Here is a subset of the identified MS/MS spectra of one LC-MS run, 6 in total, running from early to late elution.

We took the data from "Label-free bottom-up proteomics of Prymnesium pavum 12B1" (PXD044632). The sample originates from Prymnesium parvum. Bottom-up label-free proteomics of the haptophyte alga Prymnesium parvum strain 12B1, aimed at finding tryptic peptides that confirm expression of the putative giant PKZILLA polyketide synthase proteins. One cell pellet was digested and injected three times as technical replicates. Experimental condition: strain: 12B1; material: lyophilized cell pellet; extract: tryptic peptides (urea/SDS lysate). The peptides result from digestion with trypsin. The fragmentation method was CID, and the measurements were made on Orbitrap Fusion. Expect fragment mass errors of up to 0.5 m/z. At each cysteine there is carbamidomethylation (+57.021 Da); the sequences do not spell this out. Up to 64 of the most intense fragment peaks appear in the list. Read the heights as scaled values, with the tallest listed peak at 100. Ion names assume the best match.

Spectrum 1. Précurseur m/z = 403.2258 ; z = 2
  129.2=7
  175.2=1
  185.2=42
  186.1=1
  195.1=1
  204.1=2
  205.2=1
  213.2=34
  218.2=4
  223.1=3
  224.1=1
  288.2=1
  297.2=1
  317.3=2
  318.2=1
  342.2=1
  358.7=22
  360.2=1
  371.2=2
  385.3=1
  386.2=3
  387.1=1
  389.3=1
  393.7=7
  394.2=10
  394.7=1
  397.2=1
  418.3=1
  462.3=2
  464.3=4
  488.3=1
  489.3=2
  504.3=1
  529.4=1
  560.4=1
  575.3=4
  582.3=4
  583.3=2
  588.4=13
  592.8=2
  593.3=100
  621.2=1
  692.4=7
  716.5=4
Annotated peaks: 218.2 [y2]; 317.3 [y3]; 464.3 [y4]; 593.3 [y5]; 692.4 [y6]; 213.2 [b2]; 489.3 [b4]; 588.4 [b5]; 716.5 [b6]; 358.7 [b6²⁺]; 575.3 [y5-H2O]; 185.2 [a2]; 394.2 [precursor-H2O²⁺]
Suggested sequence: LVEM[Oxidation]VKA (prob. 0.99)
Bonds covered: 6 of 6; Protein: Transketolase (AB1Y20_001619, A0AB34K965); Neutral mass: 804.437 Da; Order taken from the database: none

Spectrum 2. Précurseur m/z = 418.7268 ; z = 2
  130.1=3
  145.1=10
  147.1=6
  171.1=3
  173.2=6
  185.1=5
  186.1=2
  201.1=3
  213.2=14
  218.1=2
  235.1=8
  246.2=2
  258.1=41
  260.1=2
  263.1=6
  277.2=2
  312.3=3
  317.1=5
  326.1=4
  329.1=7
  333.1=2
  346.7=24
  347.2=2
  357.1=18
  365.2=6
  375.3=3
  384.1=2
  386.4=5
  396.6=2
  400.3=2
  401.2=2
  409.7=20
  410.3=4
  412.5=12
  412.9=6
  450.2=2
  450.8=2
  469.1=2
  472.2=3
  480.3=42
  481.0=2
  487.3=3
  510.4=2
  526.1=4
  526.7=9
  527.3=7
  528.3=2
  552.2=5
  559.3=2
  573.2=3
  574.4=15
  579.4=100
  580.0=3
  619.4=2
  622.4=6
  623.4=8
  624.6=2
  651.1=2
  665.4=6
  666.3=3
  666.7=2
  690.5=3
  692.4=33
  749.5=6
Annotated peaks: 147.1 [y1]; 218.1 [y2]; 365.2 [y3]; 480.3 [y4]; 579.4 [y5]; 692.4 [y6]; 346.7 [y6²⁺]; 749.5 [y7]; 145.1 [b2]; 258.1 [b3]; 357.1 [b4]; 472.2 [b5]; 619.4 [b6]; 690.5 [b7]; 130.1 [y1-NH3]; 409.7 [precursor-H2O²⁺]
Suggested sequence: SGLVDFAK (prob. 0.99)
Bonds covered: 7 of 7; Protein: MGS-like domain-containing protein (AB1Y20_021362, A0AB34JLV3); Neutral mass: 835.439 Da; Order taken from the database: none

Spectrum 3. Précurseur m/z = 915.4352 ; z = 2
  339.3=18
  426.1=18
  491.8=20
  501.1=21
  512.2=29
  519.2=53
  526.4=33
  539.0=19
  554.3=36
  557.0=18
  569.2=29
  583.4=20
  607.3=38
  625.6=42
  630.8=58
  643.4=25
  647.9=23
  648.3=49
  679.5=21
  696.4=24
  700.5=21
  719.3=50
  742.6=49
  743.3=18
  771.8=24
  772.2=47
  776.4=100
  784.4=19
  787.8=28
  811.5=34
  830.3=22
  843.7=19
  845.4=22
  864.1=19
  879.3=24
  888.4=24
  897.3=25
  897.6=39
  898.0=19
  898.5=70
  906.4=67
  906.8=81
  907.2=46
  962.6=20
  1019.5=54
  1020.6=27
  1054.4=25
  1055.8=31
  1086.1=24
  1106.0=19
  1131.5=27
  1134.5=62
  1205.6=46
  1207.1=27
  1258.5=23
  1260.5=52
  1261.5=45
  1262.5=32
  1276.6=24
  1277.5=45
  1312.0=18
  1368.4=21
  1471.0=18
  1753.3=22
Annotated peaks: 519.2 [y4]; 648.3 [y5]; 719.3 [y6]; 776.4 [y7]; 962.6 [y9]; 1019.5 [y10]; 1134.5 [y11]; 1205.6 [y12]; 1276.6 [y13]; 787.8 [y17²⁺]; 554.3 [b7]; 625.6 [b8]; 696.4 [b9]; 811.5 [b10]; 1054.4 [b13]; 888.4 [y8-NH3]; 1258.5 [y13-H2O]; 743.3 [y16-H2O²⁺]; 607.3 [b8-H2O]; 526.4 [a7]; 679.5 [y14-H2O²⁺ or b9-NH3]; 906.8 [precursor-H2O²⁺]; 1020.6 [y10 iso1]
Suggested sequence: AALAAGVAADGGEGAEGWTR (prob. 0.99)
Bonds covered: 10 of 19; Protein: Major facilitator superfamily (MFS) profile domain-containing protein (AB1Y20_016406, A0AB34IF66); Neutral mass: 1828.856 Da; Order taken from the database: A1-L3, A4-V7, G12-E13, G17-R20

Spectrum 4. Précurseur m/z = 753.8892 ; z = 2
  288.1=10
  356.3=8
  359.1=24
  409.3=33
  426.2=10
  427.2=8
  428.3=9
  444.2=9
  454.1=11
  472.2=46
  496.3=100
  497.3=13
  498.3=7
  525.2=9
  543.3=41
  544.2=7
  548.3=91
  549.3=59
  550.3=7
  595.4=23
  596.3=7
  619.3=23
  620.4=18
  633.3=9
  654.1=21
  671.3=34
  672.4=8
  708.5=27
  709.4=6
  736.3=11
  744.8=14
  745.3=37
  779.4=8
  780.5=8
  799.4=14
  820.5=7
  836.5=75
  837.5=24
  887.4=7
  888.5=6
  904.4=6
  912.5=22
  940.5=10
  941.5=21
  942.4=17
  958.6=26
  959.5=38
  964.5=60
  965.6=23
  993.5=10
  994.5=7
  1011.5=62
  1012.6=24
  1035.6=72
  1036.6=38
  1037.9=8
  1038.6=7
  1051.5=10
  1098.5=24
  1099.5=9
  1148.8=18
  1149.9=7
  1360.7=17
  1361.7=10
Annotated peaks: 409.3 [y3]; 496.3 [y4]; 595.4 [y5]; 708.5 [y6]; 779.4 [y7]; 836.5 [y8]; 964.5 [y9]; 1035.6 [y10]; 1148.8 [y11]; 288.1 [b3]; 359.1 [b4]; 472.2 [b5]; 543.3 [b6]; 671.3 [b7]; 799.4 [b9]; 912.5 [b10]; 1011.5 [b11]; 1098.5 [b12]; 1360.7 [b14]; 454.1 [b5-H2O]; 525.2 [b6-H2O]; 993.5 [b11-H2O]; 444.2 [a5]; 744.8 [precursor-H2O²⁺]; 497.3 [y4 iso1]; 544.2 [b6 iso1]; 596.3 [y5 iso1]; 672.4 [b7 iso1]; 709.4 [y6 iso1]; 837.5 [y8 iso1]; 965.6 [y9 iso1]; 1012.6 [b11 iso1]; 1036.6 [y10 iso1]; 1099.5 [b12 iso1]; 1149.9 [y11 iso1]; 1361.7 [b14 iso1]
Suggested sequence: DGDALAQGALVSYVK (prob. 0.99)
Bonds covered: 11 of 14; Protein: CSD domain-containing protein (AB1Y20_019021, A0AB34JT52); Neutral mass: 1505.764 Da; Order taken from the database: D1-D3, Y13-V14

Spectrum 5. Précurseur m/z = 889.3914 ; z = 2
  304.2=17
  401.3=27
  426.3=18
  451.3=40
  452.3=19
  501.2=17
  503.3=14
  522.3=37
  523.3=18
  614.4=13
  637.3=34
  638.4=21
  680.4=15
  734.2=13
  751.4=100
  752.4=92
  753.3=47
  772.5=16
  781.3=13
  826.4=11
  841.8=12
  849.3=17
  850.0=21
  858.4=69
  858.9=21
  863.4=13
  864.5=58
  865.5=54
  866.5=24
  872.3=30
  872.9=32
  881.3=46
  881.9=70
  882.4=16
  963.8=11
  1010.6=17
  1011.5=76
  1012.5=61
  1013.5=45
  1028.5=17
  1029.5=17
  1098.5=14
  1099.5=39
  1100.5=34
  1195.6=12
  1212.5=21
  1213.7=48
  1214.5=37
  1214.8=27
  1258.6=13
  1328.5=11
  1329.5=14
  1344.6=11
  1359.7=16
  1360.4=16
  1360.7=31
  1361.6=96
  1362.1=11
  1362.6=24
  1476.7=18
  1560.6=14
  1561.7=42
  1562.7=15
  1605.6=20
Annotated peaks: 304.2 [y2]; 451.3 [y3]; 522.3 [y4]; 637.3 [y5]; 751.4 [y6]; 864.5 [y7]; 1011.5 [y8]; 1098.5 [y9]; 1212.5 [y10]; 1359.7 [y11]; 734.2 [y6-NH3]; 1195.6 [y10-NH3]; 401.3 [b4-H2O]; 680.4 [b6 or y11²⁺]; 1012.5 [y8 iso1]
Suggested sequence: AM[Oxidation]SIM[Oxidation]NSFINDAFER (prob. 0.99)
Bonds covered: 10 of 14; Neutral mass: 1776.768 Da; Order taken from the database: A1-I4, E14-R15

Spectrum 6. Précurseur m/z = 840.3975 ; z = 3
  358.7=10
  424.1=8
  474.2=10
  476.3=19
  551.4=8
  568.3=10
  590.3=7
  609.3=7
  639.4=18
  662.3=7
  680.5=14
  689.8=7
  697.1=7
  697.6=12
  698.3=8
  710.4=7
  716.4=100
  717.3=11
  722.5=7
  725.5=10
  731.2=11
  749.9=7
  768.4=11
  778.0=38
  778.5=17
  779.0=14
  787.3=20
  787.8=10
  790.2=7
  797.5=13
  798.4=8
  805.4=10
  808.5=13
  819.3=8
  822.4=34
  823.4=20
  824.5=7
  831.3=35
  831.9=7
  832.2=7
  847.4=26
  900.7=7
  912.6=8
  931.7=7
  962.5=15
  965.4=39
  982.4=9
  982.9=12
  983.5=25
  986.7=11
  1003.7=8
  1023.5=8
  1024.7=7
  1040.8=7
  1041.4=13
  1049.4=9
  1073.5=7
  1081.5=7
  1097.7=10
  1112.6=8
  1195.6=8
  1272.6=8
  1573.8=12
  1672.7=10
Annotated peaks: 716.4 [y6]; 358.7 [y6²⁺]; 847.4 [y7]; 1003.7 [y9]; 778.0 [y14²⁺]; 965.4 [b8]; 1272.6 [b11]; 1573.8 [b14]; 787.3 [b14²⁺]; 1672.7 [b15]; 568.3 [b5-H2O]; 749.9 [b13-H2O²⁺]; 822.4 [a7]; 717.3 [y6 iso1]
Suggested sequence: SPWTNTYDPPIEDGVMPPPHLR (prob. 0.90)
Bonds covered: 6 of 21; Protein: F-actin-capping protein subunit beta (AB1Y20_017676, A0AB34JP52); Neutral mass: 2518.171 Da; Order taken from the database: S1-D8, P9-I11, E12-D13, P17-R22